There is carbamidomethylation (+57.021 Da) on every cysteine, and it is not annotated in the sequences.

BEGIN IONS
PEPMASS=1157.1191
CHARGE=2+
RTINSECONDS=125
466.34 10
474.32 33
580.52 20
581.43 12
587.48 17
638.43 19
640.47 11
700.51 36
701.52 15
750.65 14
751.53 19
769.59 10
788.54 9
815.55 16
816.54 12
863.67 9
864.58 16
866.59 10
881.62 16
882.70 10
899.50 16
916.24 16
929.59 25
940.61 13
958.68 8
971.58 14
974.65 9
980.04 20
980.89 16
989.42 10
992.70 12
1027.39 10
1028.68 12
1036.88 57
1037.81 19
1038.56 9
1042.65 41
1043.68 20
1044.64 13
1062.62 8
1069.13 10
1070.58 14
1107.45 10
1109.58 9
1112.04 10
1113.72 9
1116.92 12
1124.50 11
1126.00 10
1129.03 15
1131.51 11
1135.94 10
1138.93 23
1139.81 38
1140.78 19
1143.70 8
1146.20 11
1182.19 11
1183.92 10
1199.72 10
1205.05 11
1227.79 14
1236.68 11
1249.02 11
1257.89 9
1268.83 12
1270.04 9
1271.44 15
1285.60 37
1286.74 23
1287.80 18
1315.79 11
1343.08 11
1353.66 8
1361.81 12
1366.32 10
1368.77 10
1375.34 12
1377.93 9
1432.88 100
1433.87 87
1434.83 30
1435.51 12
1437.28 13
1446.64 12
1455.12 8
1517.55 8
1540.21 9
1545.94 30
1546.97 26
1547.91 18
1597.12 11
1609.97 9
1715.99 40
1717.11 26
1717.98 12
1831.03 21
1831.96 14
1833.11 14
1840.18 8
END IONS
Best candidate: QIIGADGLIFQDLNDLIEAVR (prob. 0.99)
Modified residues: none
Precursor error: -6.0 ppm
Intensity explained: 48%
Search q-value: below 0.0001
Order not fixed by the main ion series: Q1-I2, G4-A5, G7-L8, Q11-D12, E18-R21
Marked peaks:
- b5-NH3, 466.34
- y4, 474.32
- y5, 587.48
- b7-NH3, 638.43
- y6, 700.51
- y6+i, 701.52
- b8-NH3, 751.53
- y7, 815.55
- b9-NH3, 864.58
- b9, 881.62
- b9+i, 882.70
- y16(2+), 916.24
- y8, 929.59
- y18(2+), 980.04
- b10, 1028.68
- y19(2+), 1036.88
- y9, 1042.65
- y9+i, 1043.68
- y11, 1285.60
- y11+i, 1286.74
- y12, 1432.88
- y12+i, 1433.87
- y13, 1545.94
- y13+i, 1546.97
- y15, 1715.99
- y15+i, 1717.11
- y16, 1831.03
- y16+i, 1831.96
- b17, 1840.18

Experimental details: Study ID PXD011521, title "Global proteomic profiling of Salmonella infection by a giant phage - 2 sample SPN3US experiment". Protease used: trypsin. Note that the instrument was LTQ Orbitrap Velos. Fragment tolerance: 0.5 m/z.